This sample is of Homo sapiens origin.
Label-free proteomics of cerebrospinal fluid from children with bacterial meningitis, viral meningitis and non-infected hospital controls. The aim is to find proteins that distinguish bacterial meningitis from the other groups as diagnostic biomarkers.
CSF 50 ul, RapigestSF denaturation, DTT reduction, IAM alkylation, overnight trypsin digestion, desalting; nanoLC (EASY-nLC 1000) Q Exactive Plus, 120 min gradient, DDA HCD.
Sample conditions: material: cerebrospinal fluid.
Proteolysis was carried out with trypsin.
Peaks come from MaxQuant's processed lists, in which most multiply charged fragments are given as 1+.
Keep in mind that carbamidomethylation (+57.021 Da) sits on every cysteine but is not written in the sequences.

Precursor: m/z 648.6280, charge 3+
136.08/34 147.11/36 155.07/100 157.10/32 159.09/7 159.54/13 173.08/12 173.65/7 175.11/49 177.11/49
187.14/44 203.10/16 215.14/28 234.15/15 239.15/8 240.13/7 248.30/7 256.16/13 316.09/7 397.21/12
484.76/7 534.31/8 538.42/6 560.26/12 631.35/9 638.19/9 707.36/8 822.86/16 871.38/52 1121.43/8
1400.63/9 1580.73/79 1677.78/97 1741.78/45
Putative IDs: {"TTPPM[+15.9949]LDSDGSFFLYSK, carrying a sodium ion in place of a proton (+21.982 Da) at an undetermined site": 0.30, "TTPP[+15.9949]MLDSDGSFFLYSK with a sodium ion in place of a proton (+21.982 Da); the site is not settled": 0.10, "none of these": 0.60}
Annotated peaks for the leading candidate:
136.08/34(imm Y) 147.11/36(y1) 155.07/100(unassigned) 157.10/32(unassigned) 159.09/7(unassigned) 159.54/13(unassigned) 173.08/12(unassigned) 173.65/7(unassigned) 175.11/49(a2) 177.11/49(unassigned)
187.14/44(unassigned) 203.10/16(b2) 215.14/28(unassigned) 234.15/15(y2) 239.15/8(unassigned) 240.13/7(unassigned) 248.30/7(unassigned) 256.16/13(unassigned) 316.09/7(unassigned) 397.21/12(b4)
484.76/7(unassigned) 534.31/8(unassigned) 538.42/6(unassigned) 560.26/12(unassigned) 631.35/9(unassigned) 638.19/9(unassigned) 707.36/8(unassigned) 822.86/16(y14++) 871.38/52(y15++) 1121.43/8(unassigned)
1400.63/9(y12) 1580.73/79(y14-CH4SO) 1677.78/97(y15-CH4SO) 1741.78/45(y15)